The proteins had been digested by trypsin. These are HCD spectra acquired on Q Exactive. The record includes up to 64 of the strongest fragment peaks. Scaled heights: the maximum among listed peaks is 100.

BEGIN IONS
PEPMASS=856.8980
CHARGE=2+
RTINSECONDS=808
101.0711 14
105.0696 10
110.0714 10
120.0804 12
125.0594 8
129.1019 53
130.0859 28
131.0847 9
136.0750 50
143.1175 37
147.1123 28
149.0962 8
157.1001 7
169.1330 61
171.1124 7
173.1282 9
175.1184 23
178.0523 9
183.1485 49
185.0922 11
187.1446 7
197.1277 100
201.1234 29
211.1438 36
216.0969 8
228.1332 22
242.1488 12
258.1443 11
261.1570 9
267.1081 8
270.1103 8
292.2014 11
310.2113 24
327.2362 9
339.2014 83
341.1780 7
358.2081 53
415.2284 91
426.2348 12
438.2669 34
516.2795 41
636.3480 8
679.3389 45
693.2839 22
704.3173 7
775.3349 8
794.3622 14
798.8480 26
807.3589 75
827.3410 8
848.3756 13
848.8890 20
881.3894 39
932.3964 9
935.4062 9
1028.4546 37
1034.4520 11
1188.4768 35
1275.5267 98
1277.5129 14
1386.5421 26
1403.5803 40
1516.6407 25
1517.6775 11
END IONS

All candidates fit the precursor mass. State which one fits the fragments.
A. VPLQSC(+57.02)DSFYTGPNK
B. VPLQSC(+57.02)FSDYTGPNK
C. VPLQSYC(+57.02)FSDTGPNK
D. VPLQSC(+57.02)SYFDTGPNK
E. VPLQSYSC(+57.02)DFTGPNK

The answer is VPLQSC(+57.02)FSDYTGPNK, option B.

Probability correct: 99%
Annotation: 147.1123 (y1), 261.1570 (y2), 358.2081 (y3), 415.2284 (y4), 516.2795 (y5), 679.3389 (y6), 794.3622 (y7), 881.3894 (y8), 1028.4546 (y9), 1188.4768 (y10), 1275.5267 (y11), 1403.5803 (y12), 807.3589 (y14²⁺), 197.1277 (b2), 310.2113 (b3), 438.2669 (b4), 1034.4520 (b9), 129.1019 (y1-H2O), 130.0859 (y1-NH3), 341.1780 (y3-NH3), 1386.5421 (y12-NH3), 693.2839 (y12-H2O²⁺), 798.8480 (y14-NH3²⁺), 292.2014 (b3-H2O), 169.1330 (a2), 848.3756 (precursor-NH3²⁺), 183.1485 (int. PL-CO), 211.1438 (int. PL), 216.0969 (int. QS), 242.1488 (int. LQ), 339.2014 (int. PLQ), 426.2348 (int. PLQS), 101.0711 (imm Q), 120.0804 (imm F), 136.0750 (imm Y)